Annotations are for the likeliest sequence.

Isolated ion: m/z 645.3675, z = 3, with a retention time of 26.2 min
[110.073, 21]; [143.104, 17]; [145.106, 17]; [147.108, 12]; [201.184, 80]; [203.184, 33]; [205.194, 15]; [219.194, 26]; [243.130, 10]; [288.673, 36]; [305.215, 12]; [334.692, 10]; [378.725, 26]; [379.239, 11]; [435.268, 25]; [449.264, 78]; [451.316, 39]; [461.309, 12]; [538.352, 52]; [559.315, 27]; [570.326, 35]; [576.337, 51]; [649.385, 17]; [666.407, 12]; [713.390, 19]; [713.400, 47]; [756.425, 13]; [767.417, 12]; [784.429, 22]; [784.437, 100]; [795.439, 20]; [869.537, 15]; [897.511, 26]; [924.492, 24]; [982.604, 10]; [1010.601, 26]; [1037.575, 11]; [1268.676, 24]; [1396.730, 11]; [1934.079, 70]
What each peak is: 110.073 immonium H; 288.673 b2 2+; 435.268 internal-HALL; 449.264 b5 2+; 451.316 y1; 461.309 b1; 538.352 y2; 559.315 b2-NH3; 570.326 b7 2+; 576.337 b2; 649.385 y3-NH3; 666.407 y3; 713.400 b3; 767.417 b4-NH3; 784.437 b4; 795.439 y4; 897.511 b5; 924.492 y5; 982.604 a6; 1010.601 b6; 1037.575 y6; 1268.676 b8; 1396.730 b9; 1934.079 precursor
Possible peptides:
1. [iTRAQ8plex]-RDHALLEEQSK[iTRAQ8plex] (99%)
Mods: an iTRAQ 8-plex tag on the N-terminus and an iTRAQ 8-plex tag on K11; Formula: C69[13C]14H140N24[15N]2O26; Precursor mass error: -1.8 ppm; Explained intensity: 70%; Bonds covered: 10 of 10; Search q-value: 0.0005; Protein: Alpha-actinin-4 (ACTN4, O43707); Position in protein: 633-643; Species: Homo sapiens; Precursor neutral mass: 1933.081 Da

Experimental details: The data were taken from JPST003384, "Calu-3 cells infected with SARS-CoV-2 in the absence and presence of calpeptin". Sample from Homo sapiens. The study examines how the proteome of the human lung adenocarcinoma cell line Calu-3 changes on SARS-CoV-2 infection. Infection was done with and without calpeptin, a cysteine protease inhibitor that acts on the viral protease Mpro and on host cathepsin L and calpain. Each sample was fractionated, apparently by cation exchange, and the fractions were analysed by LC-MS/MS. Conditions of this sample: strain: Calu-3; material: cells. The digesting enzyme was trypsin. MS instrument: TripleTOF 5600.